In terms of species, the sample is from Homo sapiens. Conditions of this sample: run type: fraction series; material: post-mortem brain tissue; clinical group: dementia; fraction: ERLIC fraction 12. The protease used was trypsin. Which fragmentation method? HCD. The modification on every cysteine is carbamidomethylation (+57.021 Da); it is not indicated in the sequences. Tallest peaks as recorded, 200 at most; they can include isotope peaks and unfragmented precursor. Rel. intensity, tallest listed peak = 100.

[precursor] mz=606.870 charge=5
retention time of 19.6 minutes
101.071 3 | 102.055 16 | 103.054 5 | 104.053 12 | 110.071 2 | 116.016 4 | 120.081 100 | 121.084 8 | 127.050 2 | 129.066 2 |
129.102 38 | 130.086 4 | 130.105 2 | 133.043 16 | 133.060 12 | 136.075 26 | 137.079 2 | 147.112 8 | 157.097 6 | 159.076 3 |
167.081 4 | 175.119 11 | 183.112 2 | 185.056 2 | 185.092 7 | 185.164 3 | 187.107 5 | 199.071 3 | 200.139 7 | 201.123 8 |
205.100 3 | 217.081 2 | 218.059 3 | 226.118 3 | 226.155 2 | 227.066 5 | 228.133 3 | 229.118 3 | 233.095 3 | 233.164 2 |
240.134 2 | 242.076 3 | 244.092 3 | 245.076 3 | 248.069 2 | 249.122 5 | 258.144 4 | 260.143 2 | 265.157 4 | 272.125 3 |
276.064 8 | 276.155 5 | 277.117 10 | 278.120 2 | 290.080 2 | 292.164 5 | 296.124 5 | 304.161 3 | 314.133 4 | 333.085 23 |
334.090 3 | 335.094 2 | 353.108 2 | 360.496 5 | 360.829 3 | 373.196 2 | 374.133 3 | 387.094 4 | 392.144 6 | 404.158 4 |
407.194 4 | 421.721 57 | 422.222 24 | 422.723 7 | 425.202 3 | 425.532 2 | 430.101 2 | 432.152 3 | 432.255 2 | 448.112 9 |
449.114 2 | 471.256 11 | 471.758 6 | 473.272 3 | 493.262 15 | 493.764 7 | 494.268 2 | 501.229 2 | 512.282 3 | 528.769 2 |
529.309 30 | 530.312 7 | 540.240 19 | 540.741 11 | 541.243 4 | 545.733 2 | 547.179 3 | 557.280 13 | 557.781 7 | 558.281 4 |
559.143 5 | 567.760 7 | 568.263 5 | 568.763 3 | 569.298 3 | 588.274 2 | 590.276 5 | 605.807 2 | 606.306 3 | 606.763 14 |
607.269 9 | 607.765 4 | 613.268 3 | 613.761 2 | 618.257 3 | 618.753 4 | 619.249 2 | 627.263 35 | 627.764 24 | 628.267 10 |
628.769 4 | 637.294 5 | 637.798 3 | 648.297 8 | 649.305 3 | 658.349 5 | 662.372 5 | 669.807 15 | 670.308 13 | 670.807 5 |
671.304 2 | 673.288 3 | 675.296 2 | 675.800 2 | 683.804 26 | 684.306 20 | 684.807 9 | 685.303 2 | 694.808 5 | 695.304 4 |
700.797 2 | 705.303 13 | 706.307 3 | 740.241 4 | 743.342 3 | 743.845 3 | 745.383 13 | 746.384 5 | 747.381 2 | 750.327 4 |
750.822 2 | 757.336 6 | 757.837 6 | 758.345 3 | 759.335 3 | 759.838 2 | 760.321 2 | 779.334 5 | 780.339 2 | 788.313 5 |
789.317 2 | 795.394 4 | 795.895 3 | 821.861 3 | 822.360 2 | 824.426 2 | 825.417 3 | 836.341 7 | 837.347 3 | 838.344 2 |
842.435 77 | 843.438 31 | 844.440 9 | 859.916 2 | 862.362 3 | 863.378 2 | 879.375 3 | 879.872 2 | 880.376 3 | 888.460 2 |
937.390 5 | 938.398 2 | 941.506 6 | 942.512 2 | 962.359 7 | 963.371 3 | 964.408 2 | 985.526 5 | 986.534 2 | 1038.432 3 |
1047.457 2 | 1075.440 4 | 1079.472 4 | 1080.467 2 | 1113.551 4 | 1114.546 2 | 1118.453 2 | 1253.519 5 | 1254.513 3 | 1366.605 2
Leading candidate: [+43.0058]-YKDSAQRDDMIFEDCGDVPSEPKER
Probability correct: 99%
PTMs: carbamylation on the N-terminus
Molecular formula: C125H192N36O48S2
Calculated monoisotopic mass: 3029.3131 Da
Bonds covered: 16 of 24
Source protein: Sodium/potassium-transporting ATPase subunit beta-1 (ATP1B1, P05026)
Residues the ladder does not order: Y1-D8, D9-M10
Fragment matches:
120.081  Imm-F
842.435  y7
421.721  y7^2
627.263  b10^2
843.438  y7+i
529.309  y4
136.075  Imm-Y
683.804  b11^2
627.764  b10^2+i
422.222  y7^2+i
333.085  int. DCG
684.306  b11^2+i
102.055  Imm-E
133.043  Imm-C(cam)
557.280  y10^2
745.383  y6
104.053  Imm-M
471.256  y8^2
175.119  y1
628.267  b10^2+2i
277.117  int. FE
448.112  int. DCGD
684.807  b11^2+2i
844.440  y7+2i
121.084  Imm-F+i
276.064  int. DC
422.723  y7^2+2i
557.781  y10^2+i
530.312  y4+i
185.092  int. PS
757.336  b12^2
471.758  y8^2+i
941.506  y8
157.097  int. PS-CO
392.144  int. FED
757.837  b12^2+i
694.808  y12^2
249.122  int. FE-CO
227.066  int. ED-H2O
637.294  y11^2
746.384  y6+i
658.349  y5
1253.519  b10
296.124  b5-NH3^2
695.304  y12^2+i
265.157  y4^2
628.769  b10^2+3i
314.133  int. PSE
167.081  int. PS-H2O
618.753  b10-NH3^2
750.327  y13-H2O^2
1113.551  y10
558.281  y10^2+2i
258.144  int. KE
879.375  b14^2
432.152  int. CGDV
218.059  int. CG
637.798  y11^2+i
334.090  int. DCG+i
1254.513  b10+i
101.071  Imm-Q
880.376  b14^2+2i
512.282  y4-NH3
821.861  b13^2
245.076  int. ED
159.076  int. SA
758.345  b12^2+2i
618.257  b10-H2O^2
374.133  int. FED-H2O
304.161  y2
199.071  int. SE-H2O
759.335  y13^2
272.125  int. GDV
425.202  y11^3
248.069  int. DC-CO
217.081  int. SE
824.426  y7-H2O
942.512  y8+i
879.872  b14^2+i
822.360  b13^2+i
685.303  b11^2+3i
137.079  Imm-Y+i
449.114  int. DCGD+i
619.249  b10-NH3^2+i
373.196  y6^2
425.532  y11^3+i
226.155  int. PK
1366.605  b11
528.769  y9^2
1114.546  y10+i
675.296  y17^3
240.134  int. KE-H2O
747.381  y6+2i
750.822  y13-H2O^2+i
278.120  int. FE+i
432.255  y3
759.838  y13^2+i